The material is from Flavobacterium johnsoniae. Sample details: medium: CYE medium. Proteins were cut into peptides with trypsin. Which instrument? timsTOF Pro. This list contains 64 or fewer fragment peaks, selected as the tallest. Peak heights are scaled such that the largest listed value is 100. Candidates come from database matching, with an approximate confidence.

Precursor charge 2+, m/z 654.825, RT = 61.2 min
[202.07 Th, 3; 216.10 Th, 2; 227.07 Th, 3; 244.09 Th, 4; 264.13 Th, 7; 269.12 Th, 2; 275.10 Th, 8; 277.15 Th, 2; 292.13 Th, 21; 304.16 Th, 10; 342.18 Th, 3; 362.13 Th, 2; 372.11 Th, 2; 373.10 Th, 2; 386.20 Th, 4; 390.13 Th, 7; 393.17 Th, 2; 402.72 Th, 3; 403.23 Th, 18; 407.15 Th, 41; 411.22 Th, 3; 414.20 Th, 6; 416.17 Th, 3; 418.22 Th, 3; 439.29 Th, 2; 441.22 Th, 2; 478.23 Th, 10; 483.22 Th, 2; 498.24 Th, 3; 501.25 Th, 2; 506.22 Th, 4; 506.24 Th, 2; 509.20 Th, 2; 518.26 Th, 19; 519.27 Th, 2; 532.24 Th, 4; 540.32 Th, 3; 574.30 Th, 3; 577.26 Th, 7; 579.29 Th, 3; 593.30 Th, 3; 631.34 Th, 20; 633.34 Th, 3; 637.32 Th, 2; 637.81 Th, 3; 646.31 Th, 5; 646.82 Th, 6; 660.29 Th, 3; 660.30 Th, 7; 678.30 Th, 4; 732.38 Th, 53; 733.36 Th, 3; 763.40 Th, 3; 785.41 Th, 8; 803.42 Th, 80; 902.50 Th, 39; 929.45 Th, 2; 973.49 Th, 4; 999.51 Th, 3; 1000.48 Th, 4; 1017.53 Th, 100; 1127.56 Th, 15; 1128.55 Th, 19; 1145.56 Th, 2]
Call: YQDVATIDVER (99%)
PTMs: none
Chemical formula: C56H89N15O21
Calculated mass: 1307.6357 Da
Bond coverage: 9 of 10
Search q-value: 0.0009
Cleavage: one end was not made by the enzyme
Residues whose order the peaks leave open: E10-R11
Explained peaks:
  304.16 y_2
  403.23 y_3
  518.26 y_4
  631.34 y_5
  732.38 y_6
  803.42 y_7
  902.50 y_8
  1017.53 y_9
  1145.56 y_10
  292.13 b_2
  407.15 b_3
  506.22 b_4
  577.26 b_5
  678.30 b_6
  386.20 y_3-NH3
  785.41 y_7-H2O
  999.51 y_9-H2O
  1000.48 y_9-NH3
  1127.56 y_10-H2O
  1128.55 y_10-NH3
  275.10 b_2-NH3
  390.13 b_3-NH3
  660.30 b_6-H2O
  264.13 a_2
  478.23 a_4
  646.31 precursor-NH3^2
  244.09 internal QD
  414.20 internal QDVA